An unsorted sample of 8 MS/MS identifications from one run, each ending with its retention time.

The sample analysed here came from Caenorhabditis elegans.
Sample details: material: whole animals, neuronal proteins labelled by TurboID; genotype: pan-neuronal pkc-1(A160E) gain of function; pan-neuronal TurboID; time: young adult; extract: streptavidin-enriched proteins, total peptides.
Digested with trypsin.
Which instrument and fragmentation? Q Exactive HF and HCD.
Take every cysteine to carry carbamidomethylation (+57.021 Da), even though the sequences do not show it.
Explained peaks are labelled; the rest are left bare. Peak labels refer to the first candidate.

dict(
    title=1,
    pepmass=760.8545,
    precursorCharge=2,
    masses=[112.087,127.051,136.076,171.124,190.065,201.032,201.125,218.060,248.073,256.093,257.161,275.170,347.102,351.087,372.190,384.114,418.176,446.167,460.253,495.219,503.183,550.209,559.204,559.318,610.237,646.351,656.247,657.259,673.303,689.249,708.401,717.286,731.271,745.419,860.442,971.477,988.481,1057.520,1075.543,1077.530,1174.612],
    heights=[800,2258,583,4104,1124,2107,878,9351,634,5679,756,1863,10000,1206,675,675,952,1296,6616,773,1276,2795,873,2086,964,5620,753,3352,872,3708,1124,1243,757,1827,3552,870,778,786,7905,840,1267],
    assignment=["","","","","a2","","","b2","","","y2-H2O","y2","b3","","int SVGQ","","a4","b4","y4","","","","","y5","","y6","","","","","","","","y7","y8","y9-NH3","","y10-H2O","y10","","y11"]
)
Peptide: GCEVSQDVSVGQQK (confident, 99%)
RT: 65.3 min

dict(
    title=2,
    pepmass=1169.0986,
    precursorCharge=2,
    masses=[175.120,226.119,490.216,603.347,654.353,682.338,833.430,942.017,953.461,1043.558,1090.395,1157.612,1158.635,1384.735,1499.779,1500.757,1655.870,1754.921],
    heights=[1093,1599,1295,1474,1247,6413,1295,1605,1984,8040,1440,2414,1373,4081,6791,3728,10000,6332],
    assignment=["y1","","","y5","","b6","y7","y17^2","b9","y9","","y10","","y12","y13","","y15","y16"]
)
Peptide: [-17.0265]-QDLDKVGVDNLNPLTEEVISR (confident, 99%)
RT: 125.3 min

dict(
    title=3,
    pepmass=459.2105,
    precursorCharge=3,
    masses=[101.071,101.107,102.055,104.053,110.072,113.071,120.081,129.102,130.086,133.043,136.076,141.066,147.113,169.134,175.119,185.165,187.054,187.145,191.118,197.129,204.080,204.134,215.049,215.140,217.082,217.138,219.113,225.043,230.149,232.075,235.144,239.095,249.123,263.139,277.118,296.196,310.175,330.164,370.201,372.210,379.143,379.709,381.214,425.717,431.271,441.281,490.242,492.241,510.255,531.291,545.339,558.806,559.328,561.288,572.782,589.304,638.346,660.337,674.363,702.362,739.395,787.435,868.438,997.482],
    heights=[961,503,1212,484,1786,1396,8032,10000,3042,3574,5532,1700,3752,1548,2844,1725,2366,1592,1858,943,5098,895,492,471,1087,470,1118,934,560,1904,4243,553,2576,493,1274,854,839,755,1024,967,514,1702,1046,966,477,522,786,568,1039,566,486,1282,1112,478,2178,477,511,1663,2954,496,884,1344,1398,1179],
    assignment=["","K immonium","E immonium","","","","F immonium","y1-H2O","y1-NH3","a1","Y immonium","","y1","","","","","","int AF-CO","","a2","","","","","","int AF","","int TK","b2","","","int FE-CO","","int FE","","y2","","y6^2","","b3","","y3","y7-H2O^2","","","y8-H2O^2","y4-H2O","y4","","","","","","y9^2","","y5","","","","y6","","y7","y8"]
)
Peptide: CAFEETKEAYK (confident, 99%)
RT: 65.2 min

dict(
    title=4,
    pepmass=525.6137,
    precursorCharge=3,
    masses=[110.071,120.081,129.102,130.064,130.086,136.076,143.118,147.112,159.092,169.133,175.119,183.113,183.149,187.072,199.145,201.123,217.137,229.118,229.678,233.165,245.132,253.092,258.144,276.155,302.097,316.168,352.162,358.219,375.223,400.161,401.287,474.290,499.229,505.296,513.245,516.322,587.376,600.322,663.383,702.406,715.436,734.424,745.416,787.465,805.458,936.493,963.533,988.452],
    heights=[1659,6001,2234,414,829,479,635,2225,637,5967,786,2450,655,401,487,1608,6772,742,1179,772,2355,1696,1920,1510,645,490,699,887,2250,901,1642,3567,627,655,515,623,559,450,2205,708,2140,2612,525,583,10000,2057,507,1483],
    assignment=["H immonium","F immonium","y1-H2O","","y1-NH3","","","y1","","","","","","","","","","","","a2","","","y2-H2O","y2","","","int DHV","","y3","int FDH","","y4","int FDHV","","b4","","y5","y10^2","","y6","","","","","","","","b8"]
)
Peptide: LFDHVFNDIVVEK (confident, 99%)
Another precursor seems to contribute: IMAAFDIIR, charge 2, m/z 525.29; its peaks: y1 = 175.119; b2 = 245.132; b3 = 316.168; y3 = 401.287; y5 = 663.383; y6 = 734.424; y7 = 805.458; y8 = 936.493
RT: 115.0 min

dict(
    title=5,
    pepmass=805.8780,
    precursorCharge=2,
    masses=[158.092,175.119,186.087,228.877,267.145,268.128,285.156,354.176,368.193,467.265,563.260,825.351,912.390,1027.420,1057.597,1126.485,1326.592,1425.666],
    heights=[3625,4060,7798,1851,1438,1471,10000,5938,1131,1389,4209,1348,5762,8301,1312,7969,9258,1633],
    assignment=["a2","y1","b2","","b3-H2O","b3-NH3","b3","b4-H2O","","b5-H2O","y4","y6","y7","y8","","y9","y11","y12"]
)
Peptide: NAVSIVDSFDICDR (confident, 99%)
RT: 117.1 min

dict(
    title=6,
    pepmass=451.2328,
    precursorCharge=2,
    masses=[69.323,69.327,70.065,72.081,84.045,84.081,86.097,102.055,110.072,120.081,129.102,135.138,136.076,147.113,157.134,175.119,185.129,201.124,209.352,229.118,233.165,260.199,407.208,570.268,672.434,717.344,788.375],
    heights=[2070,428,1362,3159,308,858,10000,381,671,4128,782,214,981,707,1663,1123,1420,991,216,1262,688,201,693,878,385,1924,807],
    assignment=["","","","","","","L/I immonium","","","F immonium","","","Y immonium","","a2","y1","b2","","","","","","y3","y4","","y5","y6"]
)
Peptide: LAFYTMR (confident, 99%)
RT: 93.9 min

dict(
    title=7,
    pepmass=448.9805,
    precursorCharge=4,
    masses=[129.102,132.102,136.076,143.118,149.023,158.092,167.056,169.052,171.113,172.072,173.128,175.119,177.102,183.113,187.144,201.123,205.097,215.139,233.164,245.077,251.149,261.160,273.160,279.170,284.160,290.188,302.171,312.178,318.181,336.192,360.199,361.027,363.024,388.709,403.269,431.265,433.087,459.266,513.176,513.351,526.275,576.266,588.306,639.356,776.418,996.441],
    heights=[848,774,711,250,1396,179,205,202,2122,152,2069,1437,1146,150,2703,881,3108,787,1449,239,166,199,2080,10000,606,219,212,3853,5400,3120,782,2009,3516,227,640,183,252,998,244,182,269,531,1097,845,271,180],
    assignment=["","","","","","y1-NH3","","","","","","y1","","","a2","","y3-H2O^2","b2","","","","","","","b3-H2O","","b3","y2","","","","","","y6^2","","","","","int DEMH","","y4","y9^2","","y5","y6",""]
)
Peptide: TLSLAGVDEMHLVDHR (confident, 99%)
RT: 102.8 min

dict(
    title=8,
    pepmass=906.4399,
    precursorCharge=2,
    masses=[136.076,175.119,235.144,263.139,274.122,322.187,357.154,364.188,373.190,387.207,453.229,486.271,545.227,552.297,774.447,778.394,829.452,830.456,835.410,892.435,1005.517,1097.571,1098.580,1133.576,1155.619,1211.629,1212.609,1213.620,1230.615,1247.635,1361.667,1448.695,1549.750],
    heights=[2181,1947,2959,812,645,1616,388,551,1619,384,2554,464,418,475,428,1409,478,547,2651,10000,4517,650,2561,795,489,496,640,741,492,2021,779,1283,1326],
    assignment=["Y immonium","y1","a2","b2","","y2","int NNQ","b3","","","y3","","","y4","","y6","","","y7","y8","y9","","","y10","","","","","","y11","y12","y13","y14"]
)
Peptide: VYTSNNQLGGPEVMFR (confident, 99%)
RT: 101.8 min